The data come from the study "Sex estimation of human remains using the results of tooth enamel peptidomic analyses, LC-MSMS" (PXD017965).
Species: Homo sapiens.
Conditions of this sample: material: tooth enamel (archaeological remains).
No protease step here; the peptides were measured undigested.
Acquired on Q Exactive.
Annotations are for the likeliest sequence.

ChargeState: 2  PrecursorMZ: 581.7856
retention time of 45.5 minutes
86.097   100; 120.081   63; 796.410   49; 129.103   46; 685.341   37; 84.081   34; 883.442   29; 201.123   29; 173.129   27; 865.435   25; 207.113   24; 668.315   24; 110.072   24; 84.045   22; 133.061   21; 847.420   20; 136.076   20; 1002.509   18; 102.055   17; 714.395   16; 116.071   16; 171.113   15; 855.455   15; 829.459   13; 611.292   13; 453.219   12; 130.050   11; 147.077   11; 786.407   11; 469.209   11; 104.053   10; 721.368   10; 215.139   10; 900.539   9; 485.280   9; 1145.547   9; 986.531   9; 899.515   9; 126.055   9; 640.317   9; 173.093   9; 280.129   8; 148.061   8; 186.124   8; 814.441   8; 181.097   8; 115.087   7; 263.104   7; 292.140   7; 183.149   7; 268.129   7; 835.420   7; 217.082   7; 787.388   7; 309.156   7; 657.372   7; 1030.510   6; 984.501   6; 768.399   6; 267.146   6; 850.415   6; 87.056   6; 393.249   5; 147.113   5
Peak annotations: y1 +N (133.061), y2 +F (280.129), b5 (611.292), b6 +G (668.315), b7 +K (796.410), b8 +S (883.442), b9 +F (1030.510), y2-17 (263.104), y5-17^2+ (268.129), b8-18 (865.435), a6 (640.317), immonium K-17 (84.081), immonium N (87.056), immonium F (120.081), immonium Y (136.076)
Ranked matches:
* SRYGFGKSFN (99%)
Theoretical neutral mass: 1161.5567 Da
Error: -0.1 ppm
Intensity explained: 31%
Precursor neutral mass: 1161.557 Da